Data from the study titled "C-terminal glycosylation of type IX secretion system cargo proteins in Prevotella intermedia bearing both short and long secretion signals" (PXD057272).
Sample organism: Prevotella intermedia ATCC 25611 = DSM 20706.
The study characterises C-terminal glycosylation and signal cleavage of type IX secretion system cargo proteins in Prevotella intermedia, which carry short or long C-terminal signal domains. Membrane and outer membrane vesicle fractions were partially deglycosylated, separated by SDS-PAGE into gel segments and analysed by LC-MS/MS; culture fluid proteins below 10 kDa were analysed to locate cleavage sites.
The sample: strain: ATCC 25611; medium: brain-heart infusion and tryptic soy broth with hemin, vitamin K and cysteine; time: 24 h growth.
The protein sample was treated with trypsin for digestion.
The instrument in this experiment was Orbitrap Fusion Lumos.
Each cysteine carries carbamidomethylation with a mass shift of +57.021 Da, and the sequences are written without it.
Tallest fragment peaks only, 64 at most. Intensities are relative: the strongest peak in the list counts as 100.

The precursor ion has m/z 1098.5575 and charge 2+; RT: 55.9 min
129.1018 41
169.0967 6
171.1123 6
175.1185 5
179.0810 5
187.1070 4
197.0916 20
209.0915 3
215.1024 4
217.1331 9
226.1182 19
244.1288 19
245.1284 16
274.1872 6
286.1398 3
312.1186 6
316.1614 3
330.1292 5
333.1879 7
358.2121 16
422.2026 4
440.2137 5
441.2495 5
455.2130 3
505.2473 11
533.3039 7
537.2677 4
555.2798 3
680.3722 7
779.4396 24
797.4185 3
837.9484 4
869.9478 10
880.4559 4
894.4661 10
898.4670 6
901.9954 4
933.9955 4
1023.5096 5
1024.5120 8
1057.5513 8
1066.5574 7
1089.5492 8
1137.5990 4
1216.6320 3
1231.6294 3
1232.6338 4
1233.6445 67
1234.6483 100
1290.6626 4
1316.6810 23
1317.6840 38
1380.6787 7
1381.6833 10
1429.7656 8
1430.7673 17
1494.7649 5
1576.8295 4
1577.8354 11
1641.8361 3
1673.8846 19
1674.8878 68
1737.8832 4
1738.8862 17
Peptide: (carb)-ATDKPFLM(ox)PIEDVFSITGR [about even]; alternatively ATDK(carb)PFLM(ox)PIEDVFSITGR [less likely]
These differ only in where the modification sits.
Explained peaks (top candidate): y(1) 175.1185 | y(3)-NH3 316.1614 | y(3) 333.1879 | PFL internal 358.2121 | PIED internal 455.2130 | PFLM(ox) internal 505.2473 | y(5) 533.3039 | y(6) 680.3722 | y(7) 779.4396 | y(8) 894.4661 | y(9) 1023.5096 | parent-CH4SO++ 1066.5574 | parent-H2O++ 1089.5492 | y(11) 1233.6445 | y(11) 13C 1234.6483 | y(12)-CH4SO 1316.6810 | y(12) 1380.6787 | y(12) 13C 1381.6833 | y(13)-CH4SO 1429.7656 | y(14)-CH4SO 1576.8295 | y(15)-CH4SO 1673.8846 | y(15) 1737.8832